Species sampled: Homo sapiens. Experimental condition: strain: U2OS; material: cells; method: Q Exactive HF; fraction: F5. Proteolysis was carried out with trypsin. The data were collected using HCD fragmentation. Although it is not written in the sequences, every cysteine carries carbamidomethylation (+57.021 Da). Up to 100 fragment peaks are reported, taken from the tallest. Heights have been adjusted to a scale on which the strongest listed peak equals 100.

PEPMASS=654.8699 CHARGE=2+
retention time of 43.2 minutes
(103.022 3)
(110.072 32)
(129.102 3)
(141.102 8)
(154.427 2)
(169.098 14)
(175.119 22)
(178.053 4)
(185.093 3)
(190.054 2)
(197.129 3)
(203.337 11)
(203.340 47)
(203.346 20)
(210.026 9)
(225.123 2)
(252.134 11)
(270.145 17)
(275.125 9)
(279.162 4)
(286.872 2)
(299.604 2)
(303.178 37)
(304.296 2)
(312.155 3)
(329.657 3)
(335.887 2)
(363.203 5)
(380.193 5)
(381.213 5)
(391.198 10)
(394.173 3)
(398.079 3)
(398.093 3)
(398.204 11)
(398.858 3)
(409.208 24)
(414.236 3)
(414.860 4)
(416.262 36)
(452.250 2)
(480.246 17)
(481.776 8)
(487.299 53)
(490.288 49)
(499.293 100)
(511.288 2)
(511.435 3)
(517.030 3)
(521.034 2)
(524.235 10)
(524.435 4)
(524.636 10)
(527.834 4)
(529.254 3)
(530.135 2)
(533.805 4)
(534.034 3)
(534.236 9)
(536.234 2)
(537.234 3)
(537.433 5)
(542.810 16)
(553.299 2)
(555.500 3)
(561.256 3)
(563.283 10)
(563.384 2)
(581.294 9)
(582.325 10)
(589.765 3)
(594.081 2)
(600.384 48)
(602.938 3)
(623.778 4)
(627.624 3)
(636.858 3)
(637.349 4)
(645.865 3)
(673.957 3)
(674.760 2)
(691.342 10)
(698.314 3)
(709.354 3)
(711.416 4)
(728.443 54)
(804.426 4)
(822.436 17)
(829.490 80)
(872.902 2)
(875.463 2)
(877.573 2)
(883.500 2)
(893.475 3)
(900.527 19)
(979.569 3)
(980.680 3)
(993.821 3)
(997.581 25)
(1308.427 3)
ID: [-17.0265]-QLSPATQLAIQR
P(correct): 0.99
Runners-up: none
Chemical formula: C57H97N17O18
Theoretical neutral mass: 1307.7197 Da
Mass error: +4.2 ppm
Cleavages seen: 10 of 11
Protein: Uncharacterized protein C14orf93 (C14orf93, Q9H972)
Stretches of unproven order: Q1-L2
Annotated peaks: y9(2+) = 499.29, y7 = 829.49, y6 = 728.44, y4 = 487.30, y9-H2O(2+) = 490.29, y5 = 600.38, y2 = 303.18, y3 = 416.26, y9 = 997.58, b4 = 409.21, y1 = 175.12, y8 = 900.53, internal PAT = 270.15, b5 = 480.25, b8 = 822.44, y10(2+) = 542.81, internal PA = 169.10, internal PAT-H2O = 252.13, internal PATQ = 398.20, b7-H2O = 691.34, b6-H2O = 563.28, b4-H2O = 391.20, internal PATQLA = 582.33, b6 = 581.29, internal PA-CO = 141.10, a4 = 381.21, b8-H2O = 804.43, y6-NH3 = 711.42, y10-H2O(2+) = 533.81, internal ATQL = 414.24, b7 = 709.35, internal SP = 185.09, y9-H2O = 979.57, precursor-H2O(2+) = 645.87, a2 = 197.13, b3 = 312.16, b9 = 893.48, internal PATQL = 511.29, y8-NH3 = 883.50, b2 = 225.12, a5 = 452.25, b9-H2O = 875.46, a6 = 553.30